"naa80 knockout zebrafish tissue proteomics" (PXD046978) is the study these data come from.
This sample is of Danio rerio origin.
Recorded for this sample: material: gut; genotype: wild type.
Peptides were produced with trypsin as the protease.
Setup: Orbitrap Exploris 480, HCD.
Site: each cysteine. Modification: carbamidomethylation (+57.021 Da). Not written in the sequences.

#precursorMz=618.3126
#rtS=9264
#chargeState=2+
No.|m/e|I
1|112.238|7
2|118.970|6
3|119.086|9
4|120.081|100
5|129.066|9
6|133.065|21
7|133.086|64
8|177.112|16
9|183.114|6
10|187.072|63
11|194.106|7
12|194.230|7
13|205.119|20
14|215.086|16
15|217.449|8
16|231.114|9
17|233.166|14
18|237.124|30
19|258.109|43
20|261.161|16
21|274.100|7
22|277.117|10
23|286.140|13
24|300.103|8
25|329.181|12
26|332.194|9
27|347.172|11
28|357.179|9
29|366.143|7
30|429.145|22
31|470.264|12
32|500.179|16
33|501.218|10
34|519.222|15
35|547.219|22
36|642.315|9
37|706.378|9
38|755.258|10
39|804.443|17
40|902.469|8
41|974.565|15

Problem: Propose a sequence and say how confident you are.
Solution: AGEVLGDLFEVS 0.99

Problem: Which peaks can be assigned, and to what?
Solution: {"y2": 205.119, "b2": 129.066, "b3": 258.109, "b4": 357.179, "b5": 470.264, "b7": 642.315, "b9": 902.469, "a4": 329.181, "int(GEV)": 286.140, "immonium F": 120.081}

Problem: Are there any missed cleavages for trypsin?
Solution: Zero missed sites.